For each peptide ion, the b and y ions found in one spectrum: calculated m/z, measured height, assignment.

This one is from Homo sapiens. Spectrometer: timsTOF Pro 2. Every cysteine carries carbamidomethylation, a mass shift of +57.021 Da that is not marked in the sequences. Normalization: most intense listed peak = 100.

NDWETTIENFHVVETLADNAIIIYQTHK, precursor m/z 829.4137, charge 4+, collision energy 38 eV
BEGIN PEAKS
513.278	73 = y4
545.199	49 = b4
676.341	60 = y5
789.425	100 = y6
860.378	14 = b7
902.509	50 = y7
989.421	92 = b8
1150.527	10 = b20(2+)
1163.613	92 = y20(2+)
END PEAKS

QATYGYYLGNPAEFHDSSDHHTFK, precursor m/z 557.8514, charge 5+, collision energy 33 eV
BEGIN PEAKS
294.181	41 = y2
335.177	52 = y5(2+)
395.229	43 = y3
436.206	16 = y7(2+)
479.723	77 = y8(2+)
521.235	21 = b5
532.288	47 = y4
537.236	27 = y9(2+)
605.765	38 = y10(2+)
669.347	100 = y5
679.300	26 = y11(2+)
684.299	15 = b6
743.821	41 = y12(2+)
779.339	40 = y13(2+)
784.374	30 = y6
827.866	23 = y14(2+)
871.406	27 = y7
913.398	61 = y16(2+)
914.402	50 = b16(2+)
958.438	41 = y8
960.446	52 = b8
1073.465	9 = y9
1131.510	17 = b10
1210.524	30 = y10
1654.724	26 = y14
END PEAKS

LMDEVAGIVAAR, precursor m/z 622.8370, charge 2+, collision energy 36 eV
BEGIN PEAKS
245.132	44 = b2
246.156	42 = y2
317.193	26 = y3
360.159	46 = b3
416.262	27 = y4
489.201	48 = b4
529.346	38 = y5
586.367	100 = y6
588.270	34 = b5
657.404	73 = y7
659.307	32 = b6
716.328	23 = b7
756.473	22 = y8
885.515	40 = y9
1000.542	25 = y10
1131.583	13 = y11
END PEAKS

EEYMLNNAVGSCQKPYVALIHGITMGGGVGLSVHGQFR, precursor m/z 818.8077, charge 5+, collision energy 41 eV
BEGIN PEAKS
259.092	60 = b2
415.717	49 = y7(2+)
422.156	42 = b3
500.770	48 = y9(2+)
507.267	82 = y4
550.304	37 = y10(2+)
553.196	46 = b4
635.836	10 = y13(2+)
644.326	41 = y5
666.280	54 = b5
701.356	49 = y14(2+)
743.395	33 = y6
751.880	47 = y15(2+)
808.422	100 = y16(2+)
812.858	45 = b14(2+)
830.427	29 = y7
836.933	44 = y17(2+)
861.385	34 = b15(2+)
905.462	44 = y18(2+)
943.511	32 = y8
992.451	5 = b17(2+)
1000.532	23 = y9
1018.547	34 = y20(2+)
1027.969	29 = b18(2+)
1054.065	44 = y21(2+)
1099.601	35 = y10
1209.583	12 = b21(2+)
1213.644	20 = y12
1270.665	37 = y13
END PEAKS

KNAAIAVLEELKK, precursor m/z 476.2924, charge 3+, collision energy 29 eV
BEGIN PEAKS
275.208	48 = y2
385.219	24 = b4
465.287	35 = y8(2+)
498.303	32 = b5
517.334	30 = y4
569.341	100 = b6
646.377	36 = y5
668.409	34 = b7
759.461	86 = y6
781.493	27 = b8
858.529	41 = y7
929.567	35 = y8
1039.578	27 = b10
1113.688	21 = y10
1280.757	4 = b12
END PEAKS

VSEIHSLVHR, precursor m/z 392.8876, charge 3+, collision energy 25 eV
BEGIN PEAKS
312.178	55 = y2
374.714	50 = y6(2+)
411.246	34 = y3
524.330	66 = y4
539.294	77 = y9(2+)
611.362	34 = y5
653.325	30 = b6
748.421	100 = y6
766.409	26 = b7
861.505	35 = y7
865.478	34 = b8
END PEAKS

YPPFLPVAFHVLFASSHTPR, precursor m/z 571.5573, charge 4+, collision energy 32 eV
BEGIN PEAKS
261.123	100 = b2
597.310	71 = y5
684.342	69 = y6
755.379	55 = y7
784.920	77 = y14(2+)
833.447	44 = y15(2+)
889.989	96 = y16(2+)
902.448	63 = y8
1015.532	82 = y9
1114.600	56 = y10
END PEAKS

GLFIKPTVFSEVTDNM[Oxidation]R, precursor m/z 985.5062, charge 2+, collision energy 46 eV
BEGIN PEAKS
318.181	100 = b3
431.265	74 = b4
559.360	57 = b5
751.340	8 = y6
757.461	57 = b7
856.529	36 = b8
880.383	43 = y7
967.415	37 = y8
1114.483	22 = y9
1314.599	56 = y11
1411.652	56 = y12
1539.747	19 = y13
END PEAKS

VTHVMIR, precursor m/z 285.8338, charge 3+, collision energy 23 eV
BEGIN PEAKS
288.203	38 = y2
328.189	28 = y5(2+)
338.182	11 = b3
378.713	17 = y6(2+)
419.243	55 = y3
518.312	100 = y4
655.371	29 = y5
756.419	2 = y6
END PEAKS

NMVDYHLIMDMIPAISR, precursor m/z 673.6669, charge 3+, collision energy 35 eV
BEGIN PEAKS
246.091	30 = b2
262.151	26 = y2
272.166	37 = y5(2+)
345.159	14 = b3
375.235	23 = y3
437.200	24 = b7(2+)
446.272	18 = y4
460.186	26 = b4
543.325	100 = y5
616.776	27 = b10(2+)
623.249	19 = b5
656.409	34 = y6
698.876	18 = y12(2+)
760.308	14 = b6
780.407	18 = y13(2+)
787.449	16 = y7
837.921	27 = y14(2+)
873.392	17 = b7
887.455	24 = y15(2+)
902.476	16 = y8
986.476	15 = b8
1033.517	39 = y9
1146.601	23 = y10
1232.544	17 = b10
1259.685	8 = y11
1363.584	11 = b11
END PEAKS

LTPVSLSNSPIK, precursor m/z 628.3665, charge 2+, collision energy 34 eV
BEGIN PEAKS
215.139	100 = b2
357.250	91 = y3
645.357	58 = y6
758.441	49 = y7
845.473	75 = y8
944.541	50 = y9
996.536	53 = b10
1041.594	50 = y10
END PEAKS

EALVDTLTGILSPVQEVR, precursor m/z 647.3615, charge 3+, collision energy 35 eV
BEGIN PEAKS
314.171	68 = b3
364.208	71 = y6(2+)
413.239	62 = b4
531.289	52 = y4
629.314	52 = b6
630.357	57 = y5
656.385	69 = y12(2+)
727.410	43 = y6
742.398	58 = b7
814.442	100 = y7
900.467	27 = b9
927.526	15 = y8
1013.551	49 = b10
END PEAKS

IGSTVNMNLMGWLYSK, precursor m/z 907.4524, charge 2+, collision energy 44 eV
BEGIN PEAKS
359.193	45 = b4
397.208	80 = y3
458.261	46 = b5
510.292	100 = y4
572.304	14 = b6
696.372	55 = y5
703.344	40 = b7
753.393	45 = y6
817.387	49 = b8
884.433	57 = y7
997.518	31 = y8
1061.512	39 = b10
1111.560	55 = y9
1118.533	18 = b11
1242.601	24 = y10
1356.644	35 = y11
1455.712	35 = y12
END PEAKS

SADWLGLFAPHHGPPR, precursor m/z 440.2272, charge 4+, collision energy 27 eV
BEGIN PEAKS
274.103	45 = b3
350.686	44 = y6(2+)
399.212	100 = y7(2+)
426.246	52 = y4
563.305	30 = y5
593.317	28 = y11(2+)
700.364	38 = y6
797.417	29 = y7
868.454	34 = y8
END PEAKS